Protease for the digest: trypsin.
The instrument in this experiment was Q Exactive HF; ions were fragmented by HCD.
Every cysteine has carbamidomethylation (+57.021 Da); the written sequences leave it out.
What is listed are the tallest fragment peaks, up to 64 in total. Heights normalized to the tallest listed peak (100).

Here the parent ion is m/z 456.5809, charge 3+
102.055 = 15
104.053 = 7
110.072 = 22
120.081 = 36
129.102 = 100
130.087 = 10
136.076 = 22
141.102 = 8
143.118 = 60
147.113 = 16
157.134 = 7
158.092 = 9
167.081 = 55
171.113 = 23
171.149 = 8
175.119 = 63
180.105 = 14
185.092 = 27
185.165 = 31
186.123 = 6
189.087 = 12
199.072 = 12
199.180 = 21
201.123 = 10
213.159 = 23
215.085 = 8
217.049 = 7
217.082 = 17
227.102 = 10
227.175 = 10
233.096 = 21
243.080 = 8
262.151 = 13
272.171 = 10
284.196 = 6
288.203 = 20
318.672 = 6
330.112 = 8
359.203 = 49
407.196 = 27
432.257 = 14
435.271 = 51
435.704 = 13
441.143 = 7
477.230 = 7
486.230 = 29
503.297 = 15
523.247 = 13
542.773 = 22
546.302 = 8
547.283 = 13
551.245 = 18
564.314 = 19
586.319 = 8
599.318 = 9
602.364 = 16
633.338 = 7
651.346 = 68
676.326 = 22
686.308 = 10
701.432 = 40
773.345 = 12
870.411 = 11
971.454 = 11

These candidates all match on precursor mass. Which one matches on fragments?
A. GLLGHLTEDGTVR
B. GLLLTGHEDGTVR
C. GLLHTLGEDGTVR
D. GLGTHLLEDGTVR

Select B (GLLLTGHEDGTVR). How many b and y ions match? 8 for A, 13 for B, 8 for C and 6 for D.

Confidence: 99%
Peak labels: 175.119 y1 | 143.118 a2 | 486.230 y9++ | 407.196 y7++ | 171.113 b2 | 542.773 y10++ | 676.326 y6 | 110.072 imm H | 102.055 imm E | 432.257 y4 | 435.704 y8++ | 547.283 y5 | 971.454 y9 | 870.411 y8 | 158.092 y1-NH3 | 599.318 y11++ | 477.230 y9-H2O++ | 284.196 b3
Probably mixed in: SGKYDLDFKSPDDPSR, 4+, precursor 457.47. Ions: 262.151 y2 | 359.203 y3 | 551.245 b5 | 686.308 y6 | 773.345 y7